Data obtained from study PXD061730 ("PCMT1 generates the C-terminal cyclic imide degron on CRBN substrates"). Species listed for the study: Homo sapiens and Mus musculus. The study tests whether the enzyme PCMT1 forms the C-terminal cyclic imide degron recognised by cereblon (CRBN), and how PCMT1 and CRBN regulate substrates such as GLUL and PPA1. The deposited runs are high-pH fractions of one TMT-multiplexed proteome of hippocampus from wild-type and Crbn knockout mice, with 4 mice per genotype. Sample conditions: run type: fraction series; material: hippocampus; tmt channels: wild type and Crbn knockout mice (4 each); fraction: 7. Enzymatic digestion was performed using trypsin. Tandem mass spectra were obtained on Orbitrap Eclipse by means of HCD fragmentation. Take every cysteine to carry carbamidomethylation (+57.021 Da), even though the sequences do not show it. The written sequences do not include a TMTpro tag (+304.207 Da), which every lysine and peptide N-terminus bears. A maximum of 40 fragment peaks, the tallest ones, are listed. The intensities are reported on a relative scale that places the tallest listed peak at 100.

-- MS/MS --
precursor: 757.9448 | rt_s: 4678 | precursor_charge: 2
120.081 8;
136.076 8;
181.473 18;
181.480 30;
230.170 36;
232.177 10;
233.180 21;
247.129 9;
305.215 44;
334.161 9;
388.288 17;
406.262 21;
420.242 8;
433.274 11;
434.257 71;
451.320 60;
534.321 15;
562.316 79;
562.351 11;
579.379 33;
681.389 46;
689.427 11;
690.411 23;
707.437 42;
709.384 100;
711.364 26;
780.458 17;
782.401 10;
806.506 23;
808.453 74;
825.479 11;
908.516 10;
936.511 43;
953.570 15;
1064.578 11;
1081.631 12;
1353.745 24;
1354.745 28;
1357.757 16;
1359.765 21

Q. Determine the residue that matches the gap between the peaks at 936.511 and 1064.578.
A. Subtraction gives 128.067, which matches the residue mass of glutamine (Q) (128.059).

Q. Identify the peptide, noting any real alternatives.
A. EQFVQQK
Probability correct: 0.99
Close rivals: none found

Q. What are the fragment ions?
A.
120.081: imm(F)
305.215: intact tag
406.262: a1
434.257: b1
451.320: y1
534.321: a2
562.316: b2
562.351: y2-NH3
579.379: y2
681.389: a3
689.427: y3-H2O
690.411: y3-NH3
707.437: y3
709.384: b3
780.458: a4
806.506: y4
808.453: b4
908.516: a5
936.511: b5
953.570: y5
1064.578: b6
1081.631: y6